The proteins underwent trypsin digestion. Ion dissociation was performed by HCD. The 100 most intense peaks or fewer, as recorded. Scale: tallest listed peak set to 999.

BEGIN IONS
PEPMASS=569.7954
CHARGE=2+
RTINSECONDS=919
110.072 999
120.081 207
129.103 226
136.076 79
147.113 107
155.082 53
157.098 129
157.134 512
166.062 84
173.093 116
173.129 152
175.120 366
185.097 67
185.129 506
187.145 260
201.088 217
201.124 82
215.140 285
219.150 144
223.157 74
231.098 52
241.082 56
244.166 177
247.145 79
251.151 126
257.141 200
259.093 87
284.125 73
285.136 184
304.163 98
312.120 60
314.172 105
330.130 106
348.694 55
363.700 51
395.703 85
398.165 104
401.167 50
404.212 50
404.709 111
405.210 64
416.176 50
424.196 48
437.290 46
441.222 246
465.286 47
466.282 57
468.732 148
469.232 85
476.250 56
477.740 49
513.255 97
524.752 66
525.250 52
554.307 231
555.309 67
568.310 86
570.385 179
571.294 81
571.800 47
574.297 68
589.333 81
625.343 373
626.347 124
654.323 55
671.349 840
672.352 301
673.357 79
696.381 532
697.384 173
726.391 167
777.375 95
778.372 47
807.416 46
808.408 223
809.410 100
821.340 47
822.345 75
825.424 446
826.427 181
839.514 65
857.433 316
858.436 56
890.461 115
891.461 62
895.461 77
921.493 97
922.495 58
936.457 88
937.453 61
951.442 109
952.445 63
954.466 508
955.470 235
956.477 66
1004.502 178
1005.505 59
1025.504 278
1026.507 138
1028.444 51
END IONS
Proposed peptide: LAEEAALHER
Assignment confidence: confident
Explained intensity: 52%
Observed mass: 1137.576 Da
Order taken from the database: none
Peak annotations: 175.120 (y1+), 304.163 (y2+), 441.222 (y3+), 554.307 (y4+), 625.343 (y5+), 696.381 (y6+), 348.694 (y6++), 825.424 (y7+), 954.466 (y8+), 477.740 (y8++), 1025.504 (y9+), 513.255 (y9++), 185.129 (b2+), 314.172 (b3+), 424.196 (y3-NH3+), 807.416 (y7-H2O+), 404.212 (y7-H2O++), 936.457 (y8-H2O+), 468.732 (y8-H2O++), 157.134 (a2+), 173.093 (internal-AE-CO), 201.088 (internal-AE), 223.157 (internal-LH-CO), 231.098 (internal-EE-CO), 241.082 (internal-EE-H2O), 251.151 (internal-LH), 259.093 (internal-EE), 312.120 (internal-AEE-H2O), 330.130 (internal-AEE), 401.167 (internal-AEEA), 110.072 (imm(H)), 469.232 (y8-H2O++ isotope), 555.309 (y4+ isotope), 626.347 (y5+ isotope), 697.384 (y6+ isotope), 826.427 (y7+ isotope), 937.453 (y8-H2O+ isotope), 955.470 (y8+ isotope), 956.477 (y8+ 2nd isotope), 1026.507 (y9+ isotope)